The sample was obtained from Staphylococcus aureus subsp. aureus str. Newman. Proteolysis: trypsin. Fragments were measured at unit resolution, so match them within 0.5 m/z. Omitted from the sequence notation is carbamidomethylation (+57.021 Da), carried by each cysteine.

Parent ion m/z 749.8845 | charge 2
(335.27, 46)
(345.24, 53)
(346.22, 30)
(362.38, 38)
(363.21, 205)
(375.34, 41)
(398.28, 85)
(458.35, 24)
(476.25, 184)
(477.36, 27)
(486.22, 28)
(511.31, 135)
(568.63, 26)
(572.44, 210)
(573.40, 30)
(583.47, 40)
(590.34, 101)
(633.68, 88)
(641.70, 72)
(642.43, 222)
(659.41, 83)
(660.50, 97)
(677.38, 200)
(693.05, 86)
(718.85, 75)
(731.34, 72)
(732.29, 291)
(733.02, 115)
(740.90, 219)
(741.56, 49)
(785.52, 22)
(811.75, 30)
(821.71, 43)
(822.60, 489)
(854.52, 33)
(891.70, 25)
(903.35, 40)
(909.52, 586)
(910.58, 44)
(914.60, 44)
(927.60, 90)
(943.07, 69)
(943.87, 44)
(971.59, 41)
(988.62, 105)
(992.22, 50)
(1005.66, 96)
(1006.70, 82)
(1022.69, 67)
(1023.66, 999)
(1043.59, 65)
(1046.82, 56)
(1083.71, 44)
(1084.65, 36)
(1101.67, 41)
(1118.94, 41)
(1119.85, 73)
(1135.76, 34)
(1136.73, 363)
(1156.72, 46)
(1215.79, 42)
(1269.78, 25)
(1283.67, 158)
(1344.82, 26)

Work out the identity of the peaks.
398.28 [y3], 511.31 [y4], 822.60 [y7], 909.52 [y8], 1023.66 [y9], 1136.73 [y10], 1283.67 [y11], 642.43 [y11++], 693.05 [y12++], 363.21 [b3], 476.25 [b4], 590.34 [b5], 677.38 [b6], 988.62 [b9], 1101.67 [b10], 1215.79 [b11], 1344.82 [b12], 345.24 [b3-H2O], 458.35 [b4-H2O], 572.44 [b5-H2O], 659.41 [b6-H2O], 971.59 [b9-NH3], 1083.71 [b10-H2O], 335.27 [a3], 740.90 [precursor-H2O++], 477.36 [b4 isotope], 910.58 [y8 isotope]

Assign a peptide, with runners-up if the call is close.
1. NTFINSPDVLNEK(+8) (0.99)

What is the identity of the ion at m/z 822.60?
Identity of m/z 822.60: y7 - the last 7 residues (PDVLNEK), charge 1+.

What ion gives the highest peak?
The ion observed at m/z 1023.66 is y9. It represents the last 9 residues (NSPDVLNEK), charge 1+.

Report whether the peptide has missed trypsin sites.
The peptide contains none.

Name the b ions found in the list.
b3, b4, b5, b6, b9, b10, b11 and b12.